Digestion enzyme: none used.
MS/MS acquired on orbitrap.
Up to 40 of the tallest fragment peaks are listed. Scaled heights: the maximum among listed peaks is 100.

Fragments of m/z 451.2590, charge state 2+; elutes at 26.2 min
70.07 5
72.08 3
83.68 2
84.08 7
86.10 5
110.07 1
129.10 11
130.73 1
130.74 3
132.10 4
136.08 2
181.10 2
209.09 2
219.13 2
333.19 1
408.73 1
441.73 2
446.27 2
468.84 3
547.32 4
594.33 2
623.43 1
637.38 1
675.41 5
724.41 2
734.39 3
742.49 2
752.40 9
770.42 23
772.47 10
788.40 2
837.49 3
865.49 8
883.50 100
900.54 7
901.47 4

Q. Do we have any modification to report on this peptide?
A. Nope.

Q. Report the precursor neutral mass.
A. Multiplying (m/z − 1.00728) by 2 gives a neutral mass of 900.503 Da.

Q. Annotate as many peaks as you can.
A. {"132.10": "y1 +L", "219.13": "y2 +S", "446.27": "y4 +RA", "547.32": "y5 +T", "675.41": "y6 +K", "772.47": "y7 +P", "770.42": "b7", "209.09": "b2-H2O", "594.33": "b5-H2O", "333.19": "b6-H2O^2", "752.40": "b7-H2O", "70.07": "Imm-P", "84.08": "Imm-K-NH3", "86.10": "Imm-L/I"}

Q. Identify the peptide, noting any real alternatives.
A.
#1 EPKTRASL (very high)

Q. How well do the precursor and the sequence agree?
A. Calc. m/z 451.2587, error +0.6 ppm.

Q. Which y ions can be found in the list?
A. y1, y2, y4, y5, y6 and y7.

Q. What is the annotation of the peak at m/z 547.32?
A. The ion y5 gives the peak at m/z 547.32; it corresponds to the last 5 residues (TRASL), charge 1+.

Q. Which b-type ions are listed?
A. b7.